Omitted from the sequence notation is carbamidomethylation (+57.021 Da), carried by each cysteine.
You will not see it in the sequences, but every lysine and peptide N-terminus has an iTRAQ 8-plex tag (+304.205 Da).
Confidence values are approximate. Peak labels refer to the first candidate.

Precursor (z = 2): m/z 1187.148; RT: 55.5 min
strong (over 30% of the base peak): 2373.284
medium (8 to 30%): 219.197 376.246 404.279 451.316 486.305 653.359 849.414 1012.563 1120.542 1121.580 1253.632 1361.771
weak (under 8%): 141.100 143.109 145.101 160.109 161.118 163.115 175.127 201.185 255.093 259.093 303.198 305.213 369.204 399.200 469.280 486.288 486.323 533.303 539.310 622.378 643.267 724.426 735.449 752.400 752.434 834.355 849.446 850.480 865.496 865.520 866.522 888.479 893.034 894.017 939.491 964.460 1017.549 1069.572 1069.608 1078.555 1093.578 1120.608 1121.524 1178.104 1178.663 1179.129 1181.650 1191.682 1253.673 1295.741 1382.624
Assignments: {"451.316": "y(1) +K", "622.378": "y(3) +GN", "735.449": "y(4) +L", "850.480": "y(5) +D", "1078.555": "y(7) +NN", "1191.682": "y(8) +I", "1361.771": "y(10) +GL", "376.246": "b(1) +A", "539.310": "b(2) +Y", "653.359": "b(3) +N", "752.434": "b(4) +V", "865.520": "b(5) +L", "1012.563": "b(6) +F", "1069.608": "b(7) +G", "1295.741": "b(9) +LI", "724.426": "a(4)", "1178.663": "prec-NH3^2+", "305.213": "tag ion"}
Suggested sequence: AYNVLFGLINNDLGNK, 99%
PTMs: only the fixed ones | Elemental formula: C94[13C]14H173N27[15N]2O30 | Monoisotopic mass: 2372.3314 Da | Backbone bonds with an ion: 13 of 15 | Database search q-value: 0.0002

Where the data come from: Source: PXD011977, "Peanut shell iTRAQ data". The sample material stems from Arachis hypogaea. Recorded for this sample: run type: fraction series; material: shell; extract: high-pH reversed-phase peptide fraction; itraq channels: mixed treatment conditions. For digestion, trypsin was used. MS/MS acquired on TripleTOF 5600.